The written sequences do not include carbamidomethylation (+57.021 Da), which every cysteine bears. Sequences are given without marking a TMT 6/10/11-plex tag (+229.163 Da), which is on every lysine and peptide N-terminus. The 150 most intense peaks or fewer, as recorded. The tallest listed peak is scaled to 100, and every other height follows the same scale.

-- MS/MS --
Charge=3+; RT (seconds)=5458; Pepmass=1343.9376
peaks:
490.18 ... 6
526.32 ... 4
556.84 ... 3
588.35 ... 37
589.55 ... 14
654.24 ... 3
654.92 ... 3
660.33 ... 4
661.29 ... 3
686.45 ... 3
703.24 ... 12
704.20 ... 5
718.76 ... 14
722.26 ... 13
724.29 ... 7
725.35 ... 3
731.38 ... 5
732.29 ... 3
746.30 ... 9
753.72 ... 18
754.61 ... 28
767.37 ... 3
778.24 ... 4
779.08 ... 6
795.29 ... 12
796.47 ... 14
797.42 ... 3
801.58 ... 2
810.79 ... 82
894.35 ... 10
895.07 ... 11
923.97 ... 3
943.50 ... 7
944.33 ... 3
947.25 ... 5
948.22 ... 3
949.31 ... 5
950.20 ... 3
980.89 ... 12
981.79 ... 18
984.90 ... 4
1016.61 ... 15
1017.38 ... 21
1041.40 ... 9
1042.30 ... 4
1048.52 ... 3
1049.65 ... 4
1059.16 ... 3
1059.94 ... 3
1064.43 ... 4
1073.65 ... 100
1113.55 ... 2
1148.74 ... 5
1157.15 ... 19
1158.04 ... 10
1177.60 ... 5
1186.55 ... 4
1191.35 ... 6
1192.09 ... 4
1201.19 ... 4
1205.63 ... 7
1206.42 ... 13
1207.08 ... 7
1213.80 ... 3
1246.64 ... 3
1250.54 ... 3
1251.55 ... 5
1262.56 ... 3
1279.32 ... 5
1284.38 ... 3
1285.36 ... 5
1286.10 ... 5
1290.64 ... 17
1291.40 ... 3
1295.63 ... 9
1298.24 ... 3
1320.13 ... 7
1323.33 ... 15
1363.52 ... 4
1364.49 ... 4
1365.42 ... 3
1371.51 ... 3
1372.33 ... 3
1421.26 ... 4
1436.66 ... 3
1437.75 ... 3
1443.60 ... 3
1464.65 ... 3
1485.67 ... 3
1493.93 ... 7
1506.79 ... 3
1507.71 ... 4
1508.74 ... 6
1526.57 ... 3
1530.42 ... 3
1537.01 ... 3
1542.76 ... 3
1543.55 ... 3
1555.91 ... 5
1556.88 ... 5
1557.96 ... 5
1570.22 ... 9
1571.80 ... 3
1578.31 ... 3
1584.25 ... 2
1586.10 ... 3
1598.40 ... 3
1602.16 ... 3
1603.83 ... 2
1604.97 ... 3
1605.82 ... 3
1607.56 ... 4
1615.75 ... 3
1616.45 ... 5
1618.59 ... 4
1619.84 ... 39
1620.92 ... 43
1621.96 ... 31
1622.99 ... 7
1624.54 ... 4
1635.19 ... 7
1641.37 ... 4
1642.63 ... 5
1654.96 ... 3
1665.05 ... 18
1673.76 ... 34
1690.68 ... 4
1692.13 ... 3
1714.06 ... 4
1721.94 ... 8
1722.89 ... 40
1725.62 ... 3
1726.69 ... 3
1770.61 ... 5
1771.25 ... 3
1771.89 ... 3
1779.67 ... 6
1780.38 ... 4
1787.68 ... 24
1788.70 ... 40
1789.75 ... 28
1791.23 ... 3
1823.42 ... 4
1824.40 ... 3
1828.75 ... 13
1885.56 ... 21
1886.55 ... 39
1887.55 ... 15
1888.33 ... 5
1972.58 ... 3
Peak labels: 588.35 is y3 +PDK, 703.24 is y4 +D, 1363.52 is y10, 1530.42 is y11 +S[+79.9663], 1788.70 is y13 +EE, 895.07 is y13^2, 1885.56 is y14 +P, 1206.42 is y19^2, 490.18 is b2 +M[+15.9949]L, 724.29 is b4 +PH, 795.29 is b5 +A, 1048.52 is b8 +PGV, 718.76 is b11^2 +QMQ, 1506.79 is b12 +A, 753.72 is b12^2, 1619.84 is b13 +I, 810.79 is b13^2, 980.89 is b16^2 +PED, 1016.61 is b17^2 +A, 1690.68 is y13-98, 1787.68 is y14-98, 894.35 is y14-98^2, 1290.64 is b10-17, 1285.36 is b22-98^2, 1557.96 is b27-98^2, 1157.15 is y19-98^2 or y18^2, 589.55 is y3 iso1, 704.20 is y4 iso1, 725.35 is b4 iso1, 1364.49 is y10 iso1, 1507.71 is b12 iso1, 1620.92 is b13 iso1, 1789.75 is y13 iso1
Shortlist:
* M[+15.9949]LPHAPGVQMQAIPEDAIPEES[+79.9663]GDEDEDDPDK: 0.98
Elemental formula: C161[13C]8H264N39[15N]2O66PS2 | Precursor mass error: -1.0 ppm | Explained intensity: 39% | Backbone bonds with an ion: 15 of 31 | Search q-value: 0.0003 | Taxon: Homo sapiens | Observed mass: 4028.791 Da

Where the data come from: The sample is from Homo sapiens. Experimental condition: strain: HEK293T; material: cells; extract: phosphopeptide enrichment (Fe-NTA); fraction: 4. enzyme=trypsin. Spectra from Orbitrap Fusion Lumos, fragmentation method CID. Fragments were measured at unit resolution, so match them within 0.5 m/z.